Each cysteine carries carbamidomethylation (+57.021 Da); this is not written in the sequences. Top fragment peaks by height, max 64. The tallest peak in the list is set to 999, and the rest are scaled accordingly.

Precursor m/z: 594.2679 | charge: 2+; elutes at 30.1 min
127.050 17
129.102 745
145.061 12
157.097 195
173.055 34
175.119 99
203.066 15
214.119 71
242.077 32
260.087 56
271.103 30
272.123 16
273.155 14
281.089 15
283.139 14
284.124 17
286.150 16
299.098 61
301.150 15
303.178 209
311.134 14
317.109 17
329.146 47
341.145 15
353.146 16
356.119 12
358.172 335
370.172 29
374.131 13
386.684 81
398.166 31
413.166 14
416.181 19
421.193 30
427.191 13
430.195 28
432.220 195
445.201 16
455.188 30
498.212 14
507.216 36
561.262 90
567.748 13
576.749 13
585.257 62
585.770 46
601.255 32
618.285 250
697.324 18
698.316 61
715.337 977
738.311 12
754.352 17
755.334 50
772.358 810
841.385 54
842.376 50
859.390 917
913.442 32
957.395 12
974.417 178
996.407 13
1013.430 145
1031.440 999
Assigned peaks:
- y(1), 175.119
- y(2), 303.178
- y(3), 432.220
- y(4), 561.262
- y(5), 618.285
- y(6), 715.337
- y(6)^2+, 358.172
- y(7), 772.358
- y(7)^2+, 386.684
- y(8), 859.390
- y(8)^2+, 430.195
- y(9), 974.417
- y(10), 1031.440
- b(2), 157.097
- b(3), 214.119
- b(4), 329.146
- b(5), 416.181
- y(2)-17, 286.150
- y(5)-17, 601.255
- y(6)-18, 697.324
- y(6)-17, 698.316
- y(7)-18, 754.352
- y(7)-17, 755.334
- y(8)-18, 841.385
- y(8)-18^2+, 421.193
- y(9)-17, 957.395
- y(10)-18^2+, 507.216
- b(4)-18, 311.134
- b(5)-18, 398.166
- b(6)-18, 455.188
- b(9)-18, 738.311
- a(2), 129.102
- a(4), 301.150
- p-18^2+, 585.257
- int SG-18, 127.050
- int SG, 145.061
- int GD, 173.055
- int DS, 203.066
- int GDS-18, 242.077
- int GDS, 260.087
- int VGD, 272.123
- int PGE, 284.124
- int GDSG, 317.109
- int GPGE, 341.145
- int PGEE, 413.166
Call: GVGDSGPGEEQR
Confidence in the match: 99%
Could also be: none
Modified residues: none | Chemical formula: C46H74N16O21 | Calculated monoisotopic mass: 1186.5214 Da | Precursor mass error: -0.2 ppm | Organism: Homo sapiens

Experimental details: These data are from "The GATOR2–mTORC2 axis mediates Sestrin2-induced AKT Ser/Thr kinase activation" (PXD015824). The sample was sourced from Homo sapiens. Conditions of this sample: strain: HepG2; material: cell lysate; extract: anti-Flag pull-down; time: 24 h after adenovirus. The digestion used trypsin. Tandem mass spectra were obtained on Orbitrap Fusion by means of HCD fragmentation.